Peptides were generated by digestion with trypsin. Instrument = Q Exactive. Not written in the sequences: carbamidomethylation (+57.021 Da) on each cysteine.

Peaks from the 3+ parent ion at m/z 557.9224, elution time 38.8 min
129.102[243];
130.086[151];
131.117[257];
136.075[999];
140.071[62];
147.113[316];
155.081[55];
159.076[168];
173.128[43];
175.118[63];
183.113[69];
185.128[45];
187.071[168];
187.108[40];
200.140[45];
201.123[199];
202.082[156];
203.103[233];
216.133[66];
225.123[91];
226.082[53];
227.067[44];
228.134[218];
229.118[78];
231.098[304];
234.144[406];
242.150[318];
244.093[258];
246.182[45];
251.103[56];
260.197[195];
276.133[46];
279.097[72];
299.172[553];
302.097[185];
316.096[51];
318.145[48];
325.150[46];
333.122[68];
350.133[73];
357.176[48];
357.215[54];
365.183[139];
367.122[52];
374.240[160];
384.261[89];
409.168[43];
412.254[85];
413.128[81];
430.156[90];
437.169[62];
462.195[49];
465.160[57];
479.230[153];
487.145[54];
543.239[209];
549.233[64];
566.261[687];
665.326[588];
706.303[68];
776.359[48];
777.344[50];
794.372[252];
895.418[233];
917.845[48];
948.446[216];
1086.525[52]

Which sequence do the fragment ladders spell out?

With m/z 557.9224 and charge 3+, the precursor has a neutral mass of 1670.745 Da.

y ions: C-terminus first, starting mass water plus a proton (19.018):
y1 147.113: +128.095 = K
y2 234.144: +87.031 = S
y3 365.183: +131.039 = M
y4 479.230: +114.047 = N
y5 566.261: +87.031 = S
y6 665.326: +99.065 = V
y7 794.372: +129.046 = E
y8 895.418: +101.046 = T
From the final y ion to the whole peptide (MH+): 776.33 = residues not identified by this step

b ladder as read from the N-terminus, with a proton (1.007) as the base:
b2 242.150: +241.143 = perhaps L/I + Q (order unknown)
b3 357.176: +115.026 = D
b? 543.239: +186.063 = perhaps W, or A + D, or E + G (order unknown)
b? 706.303: +163.064 = Y
b? 777.344: +71.041 = A

So far the sequence reads {241.143}D{186.063}YATEVSNMSK, with masses in place of the unread parts.

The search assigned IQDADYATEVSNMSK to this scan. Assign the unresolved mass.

241.143: IQ, 241.143 by calculation
186.063: AD, 186.064 by calculation
Total: 1670.746 Da calculated, 1670.745 Da from the precursor.

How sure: 0.99
Explained peaks: y(1)-H2O at 129.102, y(1)-NH3 at 130.086, immonium Y at 136.075, y(1) at 147.113, int(DA-CO) at 159.076, int(DA) at 187.071, int(VS) at 187.108, int(EV-CO) at 201.123, int(SN) at 202.082, int(TE-CO) at 203.103, y(2)-H2O at 216.133, b(2)-NH3 at 225.123, int(EV) at 229.118, int(TE) at 231.098, y(2) at 234.144, b(2) at 242.150, int(QD) at 244.093, int(DY-CO) at 251.103, int(DY) at 279.097, int(DAD) at 302.097, int(SNM) at 333.122, int(ADY) at 350.133, b(3) at 357.176, y(3) at 365.183, int(QDAD) at 430.156, y(4)-NH3 at 462.195, int(DADY) at 465.160, y(4) at 479.230, b(5) at 543.239, y(5)-NH3 at 549.233, y(5) at 566.261, y(6) at 665.326, b(6) at 706.303, y(7)-H2O at 776.359, b(7) at 777.344, y(7) at 794.372, y(8) at 895.418, y(9)-H2O at 948.446